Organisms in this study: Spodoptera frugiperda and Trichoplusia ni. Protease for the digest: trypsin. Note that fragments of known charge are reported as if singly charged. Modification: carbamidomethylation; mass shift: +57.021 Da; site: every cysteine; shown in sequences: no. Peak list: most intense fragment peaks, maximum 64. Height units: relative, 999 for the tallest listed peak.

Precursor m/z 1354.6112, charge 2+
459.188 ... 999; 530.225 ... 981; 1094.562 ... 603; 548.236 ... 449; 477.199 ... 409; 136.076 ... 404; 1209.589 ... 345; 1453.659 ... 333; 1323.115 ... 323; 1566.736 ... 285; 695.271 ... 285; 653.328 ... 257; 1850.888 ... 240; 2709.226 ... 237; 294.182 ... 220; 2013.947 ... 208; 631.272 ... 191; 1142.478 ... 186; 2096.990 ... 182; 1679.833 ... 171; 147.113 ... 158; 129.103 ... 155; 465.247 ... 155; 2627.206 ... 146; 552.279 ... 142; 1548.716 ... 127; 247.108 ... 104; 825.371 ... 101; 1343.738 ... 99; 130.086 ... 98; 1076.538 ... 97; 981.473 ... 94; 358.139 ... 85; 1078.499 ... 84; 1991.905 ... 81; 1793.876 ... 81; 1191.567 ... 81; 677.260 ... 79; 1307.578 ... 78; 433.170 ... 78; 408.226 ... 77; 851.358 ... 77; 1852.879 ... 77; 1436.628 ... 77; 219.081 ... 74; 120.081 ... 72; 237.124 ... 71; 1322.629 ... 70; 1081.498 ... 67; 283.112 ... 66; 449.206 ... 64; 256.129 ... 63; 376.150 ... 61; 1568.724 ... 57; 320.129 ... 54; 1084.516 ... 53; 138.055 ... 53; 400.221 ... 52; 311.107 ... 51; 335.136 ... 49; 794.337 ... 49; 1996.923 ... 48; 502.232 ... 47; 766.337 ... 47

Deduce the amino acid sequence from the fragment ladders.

From precursor m/z 1354.6112 and charge 2+, the neutral mass comes to 2707.208 Da.

Stepping through the y ions from the C-terminus, beginning from water plus a proton (19.018):
y1 147.113: +128.095 = K
y2 294.182: +147.069 = F
y3 408.226: +114.044 = N
y4 465.247: +57.021 = G
y5 552.279: +87.032 = S
y6 653.328: +101.049 = T
y8 825.371: +172.043 = a gap, perhaps D + G
y9 981.473: +156.102 = R
y10 1094.562: +113.089 = L/I
y11 1209.589: +115.027 = D
y13 1453.659: +244.070 = a gap, perhaps D + E, or M(+15.99) + P
y14 1566.736: +113.077 = L/I
y15 1679.833: +113.097 = L/I
y16 1793.876: +114.043 = N
y17 1850.888: +57.012 = G
y18 2013.947: +163.059 = Y
From: last y ion; to: whole peptide (MH+); difference: 694.27 = a gap, not read here

b ions read from the N-terminal end; the starting point is a proton (1.007):
b? 376.150: +375.143 = a gap, not read here
b? 477.199: +101.049 = T
b? 548.236: +71.037 = A
b? 695.271: +147.035 = M(+15.99)
b? 1142.478: +447.207 = a gap, not read here

Reading, N- to C-terminus: (375.143 Da)TAM(ox)YGNLL(244.070 Da)DLR(172.043 Da)TSGNFK (unresolved stretches are given as masses). Any L could be I.

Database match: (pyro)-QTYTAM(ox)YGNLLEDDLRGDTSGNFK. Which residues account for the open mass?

375.143: (pyro)-QTY, 375.143 by calculation
244.070: ED, 244.070 by calculation
172.043: GD, 172.048 by calculation
Total: 2707.207 Da calculated, 2707.208 Da from the precursor.

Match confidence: 0.99
Peak identities: y1 = 147.113, y2 = 294.182, y3 = 408.226, y4 = 465.247, y5 = 552.279, y6 = 653.328, y8 = 825.371, y9 = 981.473, y10 = 1094.562, y11 = 1209.589, y13 = 1453.659, y14 = 1566.736, y15 = 1679.833, y16 = 1793.876, y17 = 1850.888, y18 = 2013.947, b3 = 376.150, b4 = 477.199, b5 = 548.236, b6 = 695.271, b10 = 1142.478, y1-H2O = 129.103, y1-NH3 = 130.086, y10-H2O = 1076.538, y11-H2O = 1191.567, y12-NH3 = 1307.578, y13-NH3 = 1436.628, y14-H2O = 1548.716, y18-NH3 = 1996.923, y19-CH4SO = 2096.990, b3-H2O = 358.139, b4-H2O = 459.188, b5-H2O = 530.225, b6-CH4SO = 631.272, b6-H2O = 677.260, b7-CH4SO = 794.337, b8-CH4SO = 851.358, b18-CH4SO = 1991.905, a4 = 449.206, int AM(ox) = 219.081, int M(ox)Y-CO = 283.112, int M(ox)Y = 311.107, int TAM(ox) = 320.129, int YGN = 335.136, F immonium = 120.081, Y immonium = 136.076